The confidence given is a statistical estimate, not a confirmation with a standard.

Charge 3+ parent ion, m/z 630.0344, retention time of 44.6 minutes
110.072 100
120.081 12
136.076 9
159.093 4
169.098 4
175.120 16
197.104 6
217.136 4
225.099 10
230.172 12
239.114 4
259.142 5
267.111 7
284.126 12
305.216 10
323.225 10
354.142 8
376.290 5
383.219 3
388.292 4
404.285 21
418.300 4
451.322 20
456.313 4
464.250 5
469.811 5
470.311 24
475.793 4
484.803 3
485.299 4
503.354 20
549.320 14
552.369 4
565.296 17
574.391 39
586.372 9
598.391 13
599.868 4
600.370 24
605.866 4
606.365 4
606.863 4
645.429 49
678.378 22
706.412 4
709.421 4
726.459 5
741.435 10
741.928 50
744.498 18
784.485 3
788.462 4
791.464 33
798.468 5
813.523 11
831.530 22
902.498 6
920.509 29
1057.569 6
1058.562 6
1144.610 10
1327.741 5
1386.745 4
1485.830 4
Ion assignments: 175.120 is y1, 464.250 is y4, 565.296 is y5, 678.378 is y6, 791.464 is y7, 920.509 is y8, 1057.569 is y9, 1144.610 is y10, 404.285 is b1, 503.354 is b2, 574.391 is b3, 645.429 is b4, 744.498 is b5, 831.530 is b6, 484.803 is b7(2+), 549.320 is b8(2+), 605.866 is b9(2+), 259.142 is y2-NH3, 902.498 is y8-H2O, 813.523 is b6-H2O, 475.793 is b7-H2O(2+), 376.290 is a1, 197.104 is int(SH-CO), 225.099 is int(SH), 239.114 is int(HE-CO), 267.111 is int(HE), 354.142 is int(SHE), 110.072 is Imm-H, 305.216 is whole tag, 606.365 is b9(2+) iso1, 606.863 is b9(2+) iso2
Call: [TMTpro]-VVAAVSHELITSTTR 0.99
Theoretical neutral mass: 1887.0750 Da
Precursor error: +3.4 ppm
Cleavages seen: 12 of 14
Protein match: Huntingtin (Htt, P42859)

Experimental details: This one is from Mus musculus. The sample: material: medial prefrontal cortex. Peptides were generated by digestion with trypsin. The mass spectrometer was Orbitrap Fusion Lumos.